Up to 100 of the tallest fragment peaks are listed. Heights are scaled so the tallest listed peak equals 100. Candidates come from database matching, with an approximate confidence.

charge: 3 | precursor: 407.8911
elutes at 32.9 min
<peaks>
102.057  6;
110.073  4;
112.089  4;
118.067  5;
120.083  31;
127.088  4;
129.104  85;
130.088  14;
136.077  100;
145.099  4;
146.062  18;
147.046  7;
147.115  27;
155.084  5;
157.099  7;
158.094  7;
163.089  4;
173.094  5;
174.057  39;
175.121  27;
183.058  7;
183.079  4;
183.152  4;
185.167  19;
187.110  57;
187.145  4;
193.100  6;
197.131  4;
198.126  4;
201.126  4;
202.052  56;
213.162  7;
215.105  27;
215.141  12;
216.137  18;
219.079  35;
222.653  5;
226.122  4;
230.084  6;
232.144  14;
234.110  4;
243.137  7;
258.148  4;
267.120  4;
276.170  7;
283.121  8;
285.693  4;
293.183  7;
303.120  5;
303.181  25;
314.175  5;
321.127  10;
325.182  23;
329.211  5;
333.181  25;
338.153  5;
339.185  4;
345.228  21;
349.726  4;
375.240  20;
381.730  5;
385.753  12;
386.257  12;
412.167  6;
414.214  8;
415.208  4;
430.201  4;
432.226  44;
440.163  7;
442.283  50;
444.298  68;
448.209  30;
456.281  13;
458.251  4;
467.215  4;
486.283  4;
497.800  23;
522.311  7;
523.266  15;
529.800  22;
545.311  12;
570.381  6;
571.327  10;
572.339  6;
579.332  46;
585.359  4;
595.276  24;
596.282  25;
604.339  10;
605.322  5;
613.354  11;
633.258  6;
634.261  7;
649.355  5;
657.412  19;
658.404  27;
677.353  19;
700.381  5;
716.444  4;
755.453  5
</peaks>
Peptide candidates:
- YM[Oxidation]RPLIEAGR [firm, 99%]
Monoisotopic mass: 1220.6336 Da; Mass error: +14.6 ppm; Explained intensity: 26%; Backbone bonds with an ion: 9 of 9; Taxon: Leuconostoc gelidum; Residues whose order the peaks leave open: none
Identified fragments: immonium E at 102.057 | immonium R-NH3 at 112.089 | immonium Y at 136.077 | y1-NH3 at 158.094 | y1 at 175.121 | y2 at 232.144 | b3^2 at 234.110 | y3 at 303.181 | internal IEA at 314.175 | y4-H2O at 414.214 | y4 at 432.226 | y8^2 at 456.281 | b3 at 467.215 | y9-CH4SO^2 at 497.800 | y9^2 at 529.800 | y5 at 545.311 | b5-CH4SO at 613.354 | a5 at 649.355 | y6 at 658.404 | b5 at 677.353 | y7 at 755.453

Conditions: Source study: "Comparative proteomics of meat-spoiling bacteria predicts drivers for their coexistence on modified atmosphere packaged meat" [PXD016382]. Protease: trypsin. These are HCD spectra acquired on Q Exactive HF-X.